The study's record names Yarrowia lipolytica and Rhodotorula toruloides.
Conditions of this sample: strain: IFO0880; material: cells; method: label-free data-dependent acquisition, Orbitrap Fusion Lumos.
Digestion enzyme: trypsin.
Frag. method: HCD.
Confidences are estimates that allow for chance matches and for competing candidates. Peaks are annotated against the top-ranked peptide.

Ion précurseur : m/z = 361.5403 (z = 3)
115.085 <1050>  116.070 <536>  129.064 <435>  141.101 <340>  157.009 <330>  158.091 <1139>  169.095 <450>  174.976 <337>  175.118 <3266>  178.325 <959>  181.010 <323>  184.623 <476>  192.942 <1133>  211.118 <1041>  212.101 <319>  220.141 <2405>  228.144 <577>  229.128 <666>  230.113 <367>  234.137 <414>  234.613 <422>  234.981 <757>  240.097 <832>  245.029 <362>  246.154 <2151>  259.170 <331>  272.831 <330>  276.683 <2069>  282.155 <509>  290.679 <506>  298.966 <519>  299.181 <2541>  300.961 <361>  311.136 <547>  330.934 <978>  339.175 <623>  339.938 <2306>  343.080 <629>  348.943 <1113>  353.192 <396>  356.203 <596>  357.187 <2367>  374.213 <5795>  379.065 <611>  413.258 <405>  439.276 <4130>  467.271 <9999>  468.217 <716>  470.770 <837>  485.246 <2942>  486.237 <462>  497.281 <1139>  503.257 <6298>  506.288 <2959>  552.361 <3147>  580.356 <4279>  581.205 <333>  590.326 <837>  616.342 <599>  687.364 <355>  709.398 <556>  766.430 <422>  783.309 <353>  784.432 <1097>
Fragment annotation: a2 115.085 | int. PA-CO 141.101 | y1-NH3 158.091 | int. PA 169.095 | y1 175.118 | y2-H2O 228.144 | y2-NH3 229.128 | b5(2+) 234.137 | y2 246.154 | b3-NH3 282.155 | b6(2+) 290.679 | b3 299.181 | y3-H2O 356.203 | y3-NH3 357.187 | y3 374.213 | a5 439.276 | b5 467.271 | y8(2+) 470.770 | y4-H2O 485.246 | y4-NH3 486.237 | y9-H2O(2+) 497.281 | y4 503.257 | y9(2+) 506.288 | a6 552.361 | b6 580.356 | y5 616.342 | b7 709.398 | y7-H2O 766.430 | y7 784.432
Peptide: AARPALEQAR 99%
Mods: none
Molecular formula: C45H79N17O14
Error: -0.2 ppm
Intensity explained: 71%